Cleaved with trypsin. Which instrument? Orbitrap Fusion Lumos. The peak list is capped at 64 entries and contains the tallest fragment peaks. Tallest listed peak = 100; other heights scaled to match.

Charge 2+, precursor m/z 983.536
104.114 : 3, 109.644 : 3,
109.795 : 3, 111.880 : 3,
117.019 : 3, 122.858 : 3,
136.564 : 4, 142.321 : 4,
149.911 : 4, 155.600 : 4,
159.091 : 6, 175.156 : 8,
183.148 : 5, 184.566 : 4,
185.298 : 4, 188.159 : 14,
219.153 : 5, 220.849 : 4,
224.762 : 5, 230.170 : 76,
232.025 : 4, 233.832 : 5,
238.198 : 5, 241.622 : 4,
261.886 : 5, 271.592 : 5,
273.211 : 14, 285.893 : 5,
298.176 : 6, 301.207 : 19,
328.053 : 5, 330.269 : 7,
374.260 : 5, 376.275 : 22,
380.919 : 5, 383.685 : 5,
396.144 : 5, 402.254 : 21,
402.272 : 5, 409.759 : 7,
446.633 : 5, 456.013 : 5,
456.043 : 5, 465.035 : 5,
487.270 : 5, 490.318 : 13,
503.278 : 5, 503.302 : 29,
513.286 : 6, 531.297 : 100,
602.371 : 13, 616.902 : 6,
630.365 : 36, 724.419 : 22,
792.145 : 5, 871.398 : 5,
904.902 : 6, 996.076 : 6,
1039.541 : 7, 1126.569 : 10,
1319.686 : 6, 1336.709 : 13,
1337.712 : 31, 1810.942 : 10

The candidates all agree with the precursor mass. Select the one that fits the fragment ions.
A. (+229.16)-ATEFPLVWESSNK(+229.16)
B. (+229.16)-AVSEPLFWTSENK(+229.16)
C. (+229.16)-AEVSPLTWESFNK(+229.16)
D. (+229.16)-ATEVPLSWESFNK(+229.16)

Answer: D ((+229.16)-ATEVPLSWESFNK(+229.16)).

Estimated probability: 99%
Matched peaks:
mz,ion
159.091,imm. W
230.170,tag ion
273.211,a1
298.176,int(PLS)
301.207,b1
374.260,a2
376.275,y1
402.254,b2
490.318,y2
503.302,a3
513.286,b3-H2O
531.297,b3
602.371,a4
630.365,b4
724.419,y4
1039.541,y6
1126.569,y7
1319.686,y9-NH3
1336.709,y9